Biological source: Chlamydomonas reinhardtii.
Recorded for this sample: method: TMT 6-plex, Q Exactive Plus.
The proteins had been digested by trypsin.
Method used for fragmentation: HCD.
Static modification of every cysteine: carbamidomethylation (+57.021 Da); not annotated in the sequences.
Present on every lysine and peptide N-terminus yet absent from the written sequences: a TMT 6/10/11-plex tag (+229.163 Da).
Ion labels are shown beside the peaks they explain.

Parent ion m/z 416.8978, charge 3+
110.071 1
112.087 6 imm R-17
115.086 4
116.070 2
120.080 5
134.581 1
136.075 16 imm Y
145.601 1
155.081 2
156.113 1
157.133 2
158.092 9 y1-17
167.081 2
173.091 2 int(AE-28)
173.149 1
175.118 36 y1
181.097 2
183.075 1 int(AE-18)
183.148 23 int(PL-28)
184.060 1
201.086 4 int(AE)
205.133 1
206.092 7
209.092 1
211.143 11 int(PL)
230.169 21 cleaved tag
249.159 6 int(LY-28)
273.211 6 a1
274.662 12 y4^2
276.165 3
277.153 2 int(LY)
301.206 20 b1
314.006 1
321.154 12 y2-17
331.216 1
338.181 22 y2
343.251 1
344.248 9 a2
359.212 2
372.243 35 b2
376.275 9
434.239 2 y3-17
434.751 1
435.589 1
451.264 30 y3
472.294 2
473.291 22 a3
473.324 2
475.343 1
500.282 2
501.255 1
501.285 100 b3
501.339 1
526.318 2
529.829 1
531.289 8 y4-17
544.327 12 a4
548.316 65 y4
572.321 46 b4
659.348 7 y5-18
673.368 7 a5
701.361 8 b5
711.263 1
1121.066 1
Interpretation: AAEAEPLYR 0.99
Molecular formula: C53[13C]4H90N13[15N]O17
Error: +0.2 ppm
Explained intensity: 89%
Protein: AAA+ ATPase domain-containing protein (CHLRE_17g747247v5, A0A2K3CS49)
Location: 1179-1187
Residues the ladder does not order: none